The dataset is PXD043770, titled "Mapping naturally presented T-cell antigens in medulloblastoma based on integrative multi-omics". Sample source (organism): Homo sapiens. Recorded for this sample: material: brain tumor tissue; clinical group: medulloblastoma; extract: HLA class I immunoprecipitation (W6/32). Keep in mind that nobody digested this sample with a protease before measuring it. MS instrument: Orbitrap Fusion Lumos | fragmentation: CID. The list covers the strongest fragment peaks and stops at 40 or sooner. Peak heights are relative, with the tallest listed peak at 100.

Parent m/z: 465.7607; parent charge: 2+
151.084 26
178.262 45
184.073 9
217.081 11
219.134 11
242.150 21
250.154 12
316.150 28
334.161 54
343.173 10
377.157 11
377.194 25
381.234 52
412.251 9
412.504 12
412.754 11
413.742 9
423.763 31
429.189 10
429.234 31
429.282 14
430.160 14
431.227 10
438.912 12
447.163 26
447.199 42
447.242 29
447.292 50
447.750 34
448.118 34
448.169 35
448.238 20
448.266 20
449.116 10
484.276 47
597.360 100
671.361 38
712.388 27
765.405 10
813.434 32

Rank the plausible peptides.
{"IQLELDTV": "high", "QLELIDLS": "very low"}
The evidence is split between these peptides.

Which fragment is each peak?
217.081: DT internal; 219.134: y(2)+; 242.150: b(2)+; 316.150: y(3)-H2O+; 334.161: y(3)+; 429.234: y(4)-H2O+; 447.242: y(4)+; 484.276: b(4)+; 597.360: b(5)+; 671.361: y(6)-H2O+; 712.388: b(6)+; 813.434: b(7)+

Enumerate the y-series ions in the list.
y2, y3 and y4.